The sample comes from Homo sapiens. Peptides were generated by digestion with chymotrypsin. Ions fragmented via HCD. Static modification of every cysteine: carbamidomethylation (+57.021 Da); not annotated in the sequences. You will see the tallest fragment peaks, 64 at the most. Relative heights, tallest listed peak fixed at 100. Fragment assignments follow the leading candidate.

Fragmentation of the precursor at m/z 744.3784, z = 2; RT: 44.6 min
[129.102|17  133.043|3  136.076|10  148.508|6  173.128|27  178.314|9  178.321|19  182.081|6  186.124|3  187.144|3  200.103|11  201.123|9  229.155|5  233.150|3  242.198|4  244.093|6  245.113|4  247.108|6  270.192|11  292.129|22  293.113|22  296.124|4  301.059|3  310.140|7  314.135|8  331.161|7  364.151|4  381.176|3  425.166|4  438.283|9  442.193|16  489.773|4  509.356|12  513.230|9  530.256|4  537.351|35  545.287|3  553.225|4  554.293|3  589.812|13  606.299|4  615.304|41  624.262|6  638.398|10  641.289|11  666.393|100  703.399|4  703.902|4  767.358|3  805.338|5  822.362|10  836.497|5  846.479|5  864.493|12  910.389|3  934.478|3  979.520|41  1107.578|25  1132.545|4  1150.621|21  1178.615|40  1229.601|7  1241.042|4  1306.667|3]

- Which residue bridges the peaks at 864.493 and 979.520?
  It works out to 115.027, which fits aspartate (D) (residue mass 115.027).

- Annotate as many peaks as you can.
  136.08: imm. Y, 182.08: y1, 200.10: int(QA), 242.20: a2, 244.09: int(DQ), 270.19: b2, 292.13: y2-H2O, 293.11: y2-NH3, 296.12: int(PTD-H2O), 310.14: y2, 314.14: int(PTD), 364.15: y3-NH3, 381.18: y3, 438.28: b4, 442.19: int(PTDQ), 509.36: a5, 513.23: int(PTDQA), 537.35: b5, 545.29: b10-H2O++, 554.29: b10++, 589.81: b11++, 624.26: y5, 638.40: a6, 641.29: int(PTDQAQ), 666.39: b6, 805.34: y7-NH3, 822.36: y7, 836.50: a8, 846.48: b8-H2O, 864.49: b8, 979.52: b9, 1107.58: b10, 1150.62: a11, 1178.62: b11, 1306.67: b12

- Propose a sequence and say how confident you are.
  RLPAVEPTDQAQY
Match probability: 0.99
Alternatives: none in contention

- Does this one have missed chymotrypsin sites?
  Missed sites: 0.

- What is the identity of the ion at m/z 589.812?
  The peak at m/z 589.812 comes from b11++, that is, the first 11 residues (RLPAVEPTDQA), charge 2+.

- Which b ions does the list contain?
  b2, b4, b5, b6, b8, b9, b10, b11 and b12.

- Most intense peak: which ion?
  Ion b6 is the peak at m/z 666.393: the first 6 residues (RLPAVE), charge 1+.